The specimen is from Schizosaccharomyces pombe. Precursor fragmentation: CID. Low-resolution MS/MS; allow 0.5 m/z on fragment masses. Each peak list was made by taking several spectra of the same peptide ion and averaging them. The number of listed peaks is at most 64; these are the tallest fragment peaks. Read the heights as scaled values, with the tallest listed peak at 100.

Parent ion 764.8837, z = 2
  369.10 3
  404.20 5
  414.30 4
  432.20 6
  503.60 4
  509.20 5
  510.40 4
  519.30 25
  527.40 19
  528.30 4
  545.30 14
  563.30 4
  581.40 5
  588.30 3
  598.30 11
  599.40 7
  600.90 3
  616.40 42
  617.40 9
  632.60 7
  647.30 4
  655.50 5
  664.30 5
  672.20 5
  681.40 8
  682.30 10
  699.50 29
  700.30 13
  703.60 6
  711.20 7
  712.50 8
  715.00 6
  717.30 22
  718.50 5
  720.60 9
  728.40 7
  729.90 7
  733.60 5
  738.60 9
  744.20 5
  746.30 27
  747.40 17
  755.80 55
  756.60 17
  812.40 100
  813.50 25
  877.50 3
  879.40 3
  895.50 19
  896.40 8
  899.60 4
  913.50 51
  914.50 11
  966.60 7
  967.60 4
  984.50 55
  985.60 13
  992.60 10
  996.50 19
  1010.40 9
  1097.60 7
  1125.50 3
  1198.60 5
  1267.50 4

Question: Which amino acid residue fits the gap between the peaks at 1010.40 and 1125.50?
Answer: Difference 115.10, in line with aspartate (D) (residue mass 115.03).

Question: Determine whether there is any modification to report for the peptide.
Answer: No reportable modification.

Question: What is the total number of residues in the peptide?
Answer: 15 residues.

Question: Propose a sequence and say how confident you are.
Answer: SNETIATPVPDAASR
P(correct): 0.99
Alternatives: none in contention

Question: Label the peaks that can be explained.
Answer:
* 812.40 = y8
* 984.50 = y10
* 755.80 = prec-H2O++
* 913.50 = y9
* 616.40 = y6 or b6
* 519.30 = y5
* 813.50 = y8 isotope
* 717.30 = b7
* 895.50 = b9-H2O or y9-H2O
* 527.40 = b5-H2O
* 545.30 = b5
* 985.60 = y10 isotope
* 914.50 = y9 isotope
* 598.30 = b6-H2O or y6-H2O
* 992.60 = b10-H2O
* 1010.40 = b10
* 966.60 = y10-H2O
* 432.20 = b4
* 1198.60 = y12
* 414.30 = b4-H2O
* 1267.50 = b13
* 588.30 = a6
* 1125.50 = b11

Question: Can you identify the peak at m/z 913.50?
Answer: m/z 913.50 is assigned as y9, that is, the last 9 residues (TPVPDAASR), charge 1+.

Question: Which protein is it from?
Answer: ADP-ribosylation factor guanine nucleotide-exchange factor sec72 (sec72, Q9P7V5), residues 109 to 123.